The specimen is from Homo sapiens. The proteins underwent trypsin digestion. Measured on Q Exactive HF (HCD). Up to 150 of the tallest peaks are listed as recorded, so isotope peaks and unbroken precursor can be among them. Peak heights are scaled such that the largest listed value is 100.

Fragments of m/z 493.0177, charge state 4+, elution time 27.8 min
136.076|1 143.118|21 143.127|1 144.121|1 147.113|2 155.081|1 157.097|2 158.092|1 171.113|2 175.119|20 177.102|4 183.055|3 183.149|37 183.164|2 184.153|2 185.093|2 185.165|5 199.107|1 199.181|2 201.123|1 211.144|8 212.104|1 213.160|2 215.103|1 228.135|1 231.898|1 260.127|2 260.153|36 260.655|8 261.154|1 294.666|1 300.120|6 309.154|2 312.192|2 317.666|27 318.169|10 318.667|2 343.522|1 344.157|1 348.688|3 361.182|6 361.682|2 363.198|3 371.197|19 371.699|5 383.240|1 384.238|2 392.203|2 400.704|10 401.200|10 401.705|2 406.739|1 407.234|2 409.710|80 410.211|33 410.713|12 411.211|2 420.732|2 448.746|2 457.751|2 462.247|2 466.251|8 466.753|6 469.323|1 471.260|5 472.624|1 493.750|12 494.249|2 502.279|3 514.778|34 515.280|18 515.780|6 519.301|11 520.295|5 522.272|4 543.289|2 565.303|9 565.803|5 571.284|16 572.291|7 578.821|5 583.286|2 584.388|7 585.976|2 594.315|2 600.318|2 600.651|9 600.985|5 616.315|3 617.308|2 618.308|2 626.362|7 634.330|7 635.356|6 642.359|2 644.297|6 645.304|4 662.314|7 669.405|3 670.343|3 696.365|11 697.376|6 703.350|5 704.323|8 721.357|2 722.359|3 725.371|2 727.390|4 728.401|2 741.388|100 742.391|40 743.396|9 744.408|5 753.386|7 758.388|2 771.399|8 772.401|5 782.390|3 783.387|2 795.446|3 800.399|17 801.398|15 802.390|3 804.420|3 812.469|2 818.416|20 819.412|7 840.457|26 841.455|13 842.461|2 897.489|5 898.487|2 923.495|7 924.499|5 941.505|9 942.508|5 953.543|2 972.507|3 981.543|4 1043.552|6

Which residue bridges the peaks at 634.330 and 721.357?
The two peaks differ by 87.027; this matches serine (S), residue mass 87.032.

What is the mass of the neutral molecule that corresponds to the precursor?
1968.042 Da, calculated as (m/z − 1.00728) × 4.

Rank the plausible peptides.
{"(+57.02)-IGRIEDVTPIPSDSTRR": 0.85}

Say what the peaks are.
- a1, 143.118
- a1 iso1, 144.121
- internal PS-CO, 157.097
- y1-NH3, 158.092
- b1, 171.113
- y1, 175.119
- internal PI-CO, 183.149
- internal PI-CO iso1, 184.153
- internal PS, 185.093
- internal TP, 199.107
- internal VT, 201.123
- internal PI, 211.144
- internal DV, 215.103
- b2, 228.135
- y4++, 260.153
- y4++ iso1, 260.655
- y4++ iso2, 261.154
- internal PSD, 300.120
- y5-NH3++, 309.154
- internal TPI, 312.192
- y5++, 317.666
- y5++ iso1, 318.169
- y5++ iso2, 318.667
- y9+++, 343.522
- y6++, 361.182
- y6++ iso1, 361.682
- b6++, 371.197
- b6++ iso1, 371.699
- b3, 384.238
- y7-H2O++, 400.704
- y7-NH3++, 401.200
- y7-NH3++ iso1, 401.705
- y7++, 409.710
- y7++ iso1, 410.211
- y7++ iso2, 410.713
- y7++ iso3, 411.211
- b7++, 420.732
- b8-H2O++, 462.247
- y8++, 466.251
- y8++ iso1, 466.753
- b8++, 471.260
- y4-NH3, 502.279
- y9++, 514.778
- y9++ iso1, 515.280
- y9++ iso2, 515.780
- y4, 519.301
- y10++, 565.303
- y10++ iso1, 565.803
- y16+++, 600.318
- y5-H2O, 616.315
- b5, 626.362
- y5, 634.330
- internal PSDSTR, 644.297
- internal PSDSTR iso1, 645.304
- y6-H2O, 703.350
- y6, 721.357
- b6, 741.388
- b6 iso1, 742.391
- b6 iso2, 743.396
- y7-H2O, 800.399
- y7-H2O iso1, 801.398
- y7, 818.416
- b7, 840.457
- b7 iso1, 841.455
- b7 iso2, 842.461
- b8-H2O, 923.495
- b8-H2O iso1, 924.499
- b8, 941.505
- b8 iso1, 942.508